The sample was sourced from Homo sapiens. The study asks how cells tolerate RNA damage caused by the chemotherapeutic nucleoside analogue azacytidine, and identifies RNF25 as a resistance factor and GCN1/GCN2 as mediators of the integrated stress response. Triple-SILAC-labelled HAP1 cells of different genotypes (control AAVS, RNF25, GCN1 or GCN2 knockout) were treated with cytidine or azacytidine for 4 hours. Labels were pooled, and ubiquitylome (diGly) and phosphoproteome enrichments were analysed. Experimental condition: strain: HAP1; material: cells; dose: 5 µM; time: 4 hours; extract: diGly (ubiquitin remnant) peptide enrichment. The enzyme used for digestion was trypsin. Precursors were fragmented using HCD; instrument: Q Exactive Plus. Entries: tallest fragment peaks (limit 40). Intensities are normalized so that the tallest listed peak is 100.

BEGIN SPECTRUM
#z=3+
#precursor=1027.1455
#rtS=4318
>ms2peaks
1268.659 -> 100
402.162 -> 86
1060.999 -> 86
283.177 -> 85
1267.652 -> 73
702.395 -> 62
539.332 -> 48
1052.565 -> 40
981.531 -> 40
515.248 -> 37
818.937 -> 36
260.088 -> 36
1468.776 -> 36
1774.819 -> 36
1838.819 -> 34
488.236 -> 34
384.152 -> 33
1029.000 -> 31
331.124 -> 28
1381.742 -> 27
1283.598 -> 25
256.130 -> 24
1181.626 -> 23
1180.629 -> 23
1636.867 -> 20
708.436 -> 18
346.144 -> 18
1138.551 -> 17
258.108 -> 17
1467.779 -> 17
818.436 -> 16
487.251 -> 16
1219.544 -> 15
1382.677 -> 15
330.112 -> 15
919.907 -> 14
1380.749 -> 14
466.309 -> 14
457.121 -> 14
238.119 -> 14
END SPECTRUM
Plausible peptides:
  SGDAAIVDMVPGKPM[+15.9949]C[+125.0477]VESFSDYPPLGR - 90%
Neutral mass: 3078.415 Da
Assignments: 402.162 = b5 | 1060.999 = y18(2+) | 283.177 = PGK internal | 702.395 = y6 | 539.332 = y5 | 515.248 = b6 | 260.088 = b3 | 1774.819 = y15-CH4SO | 1838.819 = y15 | 384.152 = b5-H2O | 1029.000 = y18-CH4SO(2+) | 331.124 = b4 | 346.144 = VDM internal | 1138.551 = y10 | 258.108 = DAA internal | 487.251 = a6 | 919.907 = y15(2+)